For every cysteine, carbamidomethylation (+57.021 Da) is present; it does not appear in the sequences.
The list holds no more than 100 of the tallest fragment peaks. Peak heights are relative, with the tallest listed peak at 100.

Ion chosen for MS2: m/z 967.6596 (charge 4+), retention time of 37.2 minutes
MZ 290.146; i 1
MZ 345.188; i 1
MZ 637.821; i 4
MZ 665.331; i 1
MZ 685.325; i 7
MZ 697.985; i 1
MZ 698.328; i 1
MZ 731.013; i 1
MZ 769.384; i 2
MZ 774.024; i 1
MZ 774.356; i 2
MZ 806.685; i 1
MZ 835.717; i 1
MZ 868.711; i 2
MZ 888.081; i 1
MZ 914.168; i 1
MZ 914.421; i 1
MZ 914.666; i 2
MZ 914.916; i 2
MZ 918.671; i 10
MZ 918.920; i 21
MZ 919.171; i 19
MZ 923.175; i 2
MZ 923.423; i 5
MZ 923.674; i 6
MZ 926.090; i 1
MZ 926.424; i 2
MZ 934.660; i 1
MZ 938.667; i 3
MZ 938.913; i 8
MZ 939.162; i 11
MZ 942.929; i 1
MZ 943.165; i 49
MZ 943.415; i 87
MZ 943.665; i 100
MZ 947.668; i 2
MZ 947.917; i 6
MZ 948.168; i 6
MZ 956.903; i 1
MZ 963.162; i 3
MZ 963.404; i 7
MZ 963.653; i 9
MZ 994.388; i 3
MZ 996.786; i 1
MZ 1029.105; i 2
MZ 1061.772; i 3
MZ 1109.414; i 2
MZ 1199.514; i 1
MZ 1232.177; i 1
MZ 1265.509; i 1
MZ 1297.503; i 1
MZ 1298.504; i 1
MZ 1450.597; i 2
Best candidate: STRPQDAGPHARPPS[+79.9663]SSGRS[+79.9663]VEGQGVDCTEEANDR
Confidence in the match: 25%
Close rivals: STRPQDAGPHARPPS[+79.9663]S[+79.9663]SGRSVEGQGVDCTEEANDR (20%); STRPQDAGPHARPPS[+79.9663]SS[+79.9663]GRSVEGQGVDCTEEANDR (20%); STRPQDAGPHARPPSS[+79.9663]SGRS[+79.9663]VEGQGVDCTEEANDR (5%)
Localization is not certain.
Precursor neutral mass: 3866.609 Da
Peak assignments, assuming the first: 290.15 = y_2 | 345.19 = b_3 | 637.82 = b_12++ | 685.33 = b_6 | 769.38 = b_15-H3PO4++ | 806.69 = b_22+++ | 943.17 = prec-H3PO4++++ | 943.42 = prec-H3PO4++++ M+1 | 943.67 = prec-H3PO4++++ M+2 | 963.16 = prec-H2O++++ | 963.40 = prec-NH3++++ | 963.65 = prec-NH3++++ M+1 | 994.39 = y_8 | 1061.77 = y_29+++ | 1109.41 = y_9 | 1265.51 = y_11 | 1297.50 = y_23++ | 1450.60 = y_13

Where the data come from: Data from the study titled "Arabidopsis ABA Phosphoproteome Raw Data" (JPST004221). Biological source: Arabidopsis thaliana. Sample conditions: strain: Col-0; genotype: wild type; material: shoot; treatment: abscisic acid (ABA); dose: 50 µM; time: 90 min; extract: phosphopeptide enrichment (HAMMOC). Digested with trypsin. Instrument: Q Exactive (fragmentation by HCD).